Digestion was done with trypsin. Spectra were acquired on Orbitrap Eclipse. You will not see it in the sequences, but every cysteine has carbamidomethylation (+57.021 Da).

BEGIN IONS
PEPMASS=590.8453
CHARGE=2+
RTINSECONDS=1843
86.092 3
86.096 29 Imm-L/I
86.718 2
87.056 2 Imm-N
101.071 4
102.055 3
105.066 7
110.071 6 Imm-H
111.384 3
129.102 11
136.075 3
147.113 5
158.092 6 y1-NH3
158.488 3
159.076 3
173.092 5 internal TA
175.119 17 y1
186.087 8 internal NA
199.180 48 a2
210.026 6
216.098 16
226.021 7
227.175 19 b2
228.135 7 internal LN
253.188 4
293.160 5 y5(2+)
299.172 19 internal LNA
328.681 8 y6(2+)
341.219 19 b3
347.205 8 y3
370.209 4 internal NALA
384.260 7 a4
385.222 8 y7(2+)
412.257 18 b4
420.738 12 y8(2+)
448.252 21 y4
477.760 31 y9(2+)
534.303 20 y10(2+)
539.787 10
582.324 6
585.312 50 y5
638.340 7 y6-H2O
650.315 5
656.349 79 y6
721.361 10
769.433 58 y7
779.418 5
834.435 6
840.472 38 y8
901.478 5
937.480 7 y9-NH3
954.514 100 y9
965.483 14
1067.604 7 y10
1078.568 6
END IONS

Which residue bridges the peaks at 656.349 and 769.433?
The residue mass of leucine or isoleucine (L/I) is 113.084, which matches the gap of 113.084.

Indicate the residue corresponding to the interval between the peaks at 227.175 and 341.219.
Subtraction gives 114.044, which matches the residue mass of asparagine (N) (114.043).

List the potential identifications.
  LLNALAHTATR - very strong

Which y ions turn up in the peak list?
y1, y3, y4, y5, y6, y7, y8, y9 and y10.

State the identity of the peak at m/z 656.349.
m/z 656.349, ion y6, the last 6 residues (AHTATR), charge 1+.

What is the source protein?
GNL3L/Grn1 GTPase (TGME49_203490, S8GNG8), residues 296 to 306.